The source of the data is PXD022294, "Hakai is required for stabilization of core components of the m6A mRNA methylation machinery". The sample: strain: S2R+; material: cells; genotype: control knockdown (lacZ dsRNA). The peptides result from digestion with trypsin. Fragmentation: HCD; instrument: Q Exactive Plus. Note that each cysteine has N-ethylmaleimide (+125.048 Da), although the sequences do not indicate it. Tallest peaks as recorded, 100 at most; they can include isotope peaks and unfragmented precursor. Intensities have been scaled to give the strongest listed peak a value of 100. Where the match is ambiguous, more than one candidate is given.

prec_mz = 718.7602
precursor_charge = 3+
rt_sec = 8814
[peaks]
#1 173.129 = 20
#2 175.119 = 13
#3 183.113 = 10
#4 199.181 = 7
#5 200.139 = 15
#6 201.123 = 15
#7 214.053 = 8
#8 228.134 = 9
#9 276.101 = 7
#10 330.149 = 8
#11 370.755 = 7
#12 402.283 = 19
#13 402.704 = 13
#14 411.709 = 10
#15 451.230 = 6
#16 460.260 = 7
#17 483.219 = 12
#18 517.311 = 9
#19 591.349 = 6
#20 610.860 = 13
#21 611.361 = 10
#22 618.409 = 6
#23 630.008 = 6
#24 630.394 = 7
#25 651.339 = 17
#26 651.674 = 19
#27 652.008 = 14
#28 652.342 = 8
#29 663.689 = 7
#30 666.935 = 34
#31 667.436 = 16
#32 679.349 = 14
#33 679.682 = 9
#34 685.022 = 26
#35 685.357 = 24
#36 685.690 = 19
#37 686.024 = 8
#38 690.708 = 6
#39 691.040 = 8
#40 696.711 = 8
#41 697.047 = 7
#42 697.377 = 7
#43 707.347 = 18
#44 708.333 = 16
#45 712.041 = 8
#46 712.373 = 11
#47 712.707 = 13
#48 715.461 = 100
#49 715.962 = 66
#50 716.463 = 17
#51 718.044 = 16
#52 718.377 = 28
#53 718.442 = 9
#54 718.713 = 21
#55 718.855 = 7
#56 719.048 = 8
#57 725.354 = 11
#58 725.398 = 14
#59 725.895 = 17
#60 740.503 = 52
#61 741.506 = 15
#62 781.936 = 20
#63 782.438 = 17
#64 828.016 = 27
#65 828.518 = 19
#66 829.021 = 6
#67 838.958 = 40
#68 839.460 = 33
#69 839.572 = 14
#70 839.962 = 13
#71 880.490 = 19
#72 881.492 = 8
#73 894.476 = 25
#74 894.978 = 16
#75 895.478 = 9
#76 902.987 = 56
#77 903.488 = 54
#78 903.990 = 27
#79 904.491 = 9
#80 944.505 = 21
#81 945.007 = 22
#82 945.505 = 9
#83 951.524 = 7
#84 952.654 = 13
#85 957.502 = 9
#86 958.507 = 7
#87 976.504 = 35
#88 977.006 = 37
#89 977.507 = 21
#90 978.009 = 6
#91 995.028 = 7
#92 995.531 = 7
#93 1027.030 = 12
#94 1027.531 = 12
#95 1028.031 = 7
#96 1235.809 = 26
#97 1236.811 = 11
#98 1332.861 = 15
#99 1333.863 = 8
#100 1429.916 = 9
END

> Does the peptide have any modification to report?
Modifications to report: none.

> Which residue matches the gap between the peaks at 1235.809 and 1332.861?
Between the peaks lies a gap of 97.052, matching proline (P), for which the residue mass is 97.053.

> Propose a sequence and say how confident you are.
QVANSPGAPPPSVIVPVGVLKK
Match confidence: high, 99%

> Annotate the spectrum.
200.139 a(2) | 228.134 b(2) | 370.755 y(7)^2 | 483.219 b(5)-17 | 591.349 internal PPPSVI | 618.409 y(12)^2 | 666.935 y(13)^2 | 667.436 y(13)^2 M+1 | 707.347 b(8)-18 | 708.333 b(8)-17 | 715.461 y(14)^2 | 715.962 y(14)^2 M+1 | 716.463 y(14)^2 M+2 | 725.354 b(8) | 740.503 y(7) | 741.506 y(7) M+1 | 828.016 y(17)^2 | 828.518 y(17)^2 M+1 | 829.021 y(17)^2 M+2 | 839.572 y(8) | 952.654 y(9) | 1235.809 y(12) | 1236.811 y(12) M+1 | 1332.861 y(13) | 1333.863 y(13) M+1 | 1429.916 y(14)